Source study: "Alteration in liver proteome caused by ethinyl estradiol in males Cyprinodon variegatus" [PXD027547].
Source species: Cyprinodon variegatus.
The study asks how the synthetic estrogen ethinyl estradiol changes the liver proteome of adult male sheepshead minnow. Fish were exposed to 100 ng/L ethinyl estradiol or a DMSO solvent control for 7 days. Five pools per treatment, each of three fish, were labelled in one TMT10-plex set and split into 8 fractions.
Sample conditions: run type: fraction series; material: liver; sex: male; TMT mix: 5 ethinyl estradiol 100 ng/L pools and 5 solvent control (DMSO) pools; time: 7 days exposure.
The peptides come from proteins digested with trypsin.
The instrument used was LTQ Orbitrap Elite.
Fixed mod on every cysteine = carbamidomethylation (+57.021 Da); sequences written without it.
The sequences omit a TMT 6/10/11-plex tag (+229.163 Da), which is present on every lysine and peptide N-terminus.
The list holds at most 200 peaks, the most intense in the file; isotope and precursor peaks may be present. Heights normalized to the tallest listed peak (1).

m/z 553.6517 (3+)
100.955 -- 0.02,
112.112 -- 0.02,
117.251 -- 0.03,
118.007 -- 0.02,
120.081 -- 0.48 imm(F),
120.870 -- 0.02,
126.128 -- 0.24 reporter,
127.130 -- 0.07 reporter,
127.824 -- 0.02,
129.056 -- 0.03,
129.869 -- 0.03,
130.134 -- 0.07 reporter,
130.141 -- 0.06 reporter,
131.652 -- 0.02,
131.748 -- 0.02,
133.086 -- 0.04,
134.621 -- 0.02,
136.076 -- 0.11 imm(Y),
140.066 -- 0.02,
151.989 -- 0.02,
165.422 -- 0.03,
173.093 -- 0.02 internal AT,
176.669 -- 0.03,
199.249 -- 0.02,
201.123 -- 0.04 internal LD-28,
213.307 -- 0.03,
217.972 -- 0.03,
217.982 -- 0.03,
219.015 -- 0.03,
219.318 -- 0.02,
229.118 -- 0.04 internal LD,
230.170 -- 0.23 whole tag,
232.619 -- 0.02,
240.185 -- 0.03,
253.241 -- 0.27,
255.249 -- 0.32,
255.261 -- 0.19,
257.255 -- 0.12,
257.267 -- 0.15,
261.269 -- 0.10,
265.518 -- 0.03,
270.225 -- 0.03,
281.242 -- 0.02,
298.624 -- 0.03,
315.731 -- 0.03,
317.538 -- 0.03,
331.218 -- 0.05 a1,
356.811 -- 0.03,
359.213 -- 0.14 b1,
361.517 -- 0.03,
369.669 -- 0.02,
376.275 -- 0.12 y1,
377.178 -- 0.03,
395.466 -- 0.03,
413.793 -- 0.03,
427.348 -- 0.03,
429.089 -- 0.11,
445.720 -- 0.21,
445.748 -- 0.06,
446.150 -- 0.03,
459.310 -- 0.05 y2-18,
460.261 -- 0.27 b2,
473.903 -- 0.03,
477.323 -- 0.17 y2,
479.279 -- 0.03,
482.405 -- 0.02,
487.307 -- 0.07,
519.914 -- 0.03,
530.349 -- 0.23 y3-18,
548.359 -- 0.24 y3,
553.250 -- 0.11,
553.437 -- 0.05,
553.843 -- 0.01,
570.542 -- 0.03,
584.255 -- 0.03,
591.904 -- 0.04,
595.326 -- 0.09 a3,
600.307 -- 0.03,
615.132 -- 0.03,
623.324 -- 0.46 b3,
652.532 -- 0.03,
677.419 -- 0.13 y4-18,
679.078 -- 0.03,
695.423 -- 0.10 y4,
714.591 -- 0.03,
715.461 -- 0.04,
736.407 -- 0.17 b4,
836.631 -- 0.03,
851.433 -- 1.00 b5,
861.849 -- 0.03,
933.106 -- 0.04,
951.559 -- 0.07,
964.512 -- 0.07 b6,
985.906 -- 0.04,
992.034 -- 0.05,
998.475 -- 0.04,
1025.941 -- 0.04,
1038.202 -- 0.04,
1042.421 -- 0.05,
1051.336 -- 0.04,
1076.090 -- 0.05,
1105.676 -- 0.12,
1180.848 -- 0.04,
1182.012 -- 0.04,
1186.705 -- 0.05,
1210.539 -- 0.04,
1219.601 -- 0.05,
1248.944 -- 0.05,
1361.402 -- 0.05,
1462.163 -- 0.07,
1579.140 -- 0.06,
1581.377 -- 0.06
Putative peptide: ETYLDLFATK (secure, 99%)
Modifications: only the fixed ones | Chemical formula: C72[13C]8H125N13[15N]2O22 | Backbone bonds with an ion: 9 of 9 | Protein: KH domain-containing, RNA-binding, signal transduction-associated protein 1 (A0A3Q2FUE2) | Organism: Cyprinodon variegatus | Measured neutral mass: 1657.933 Da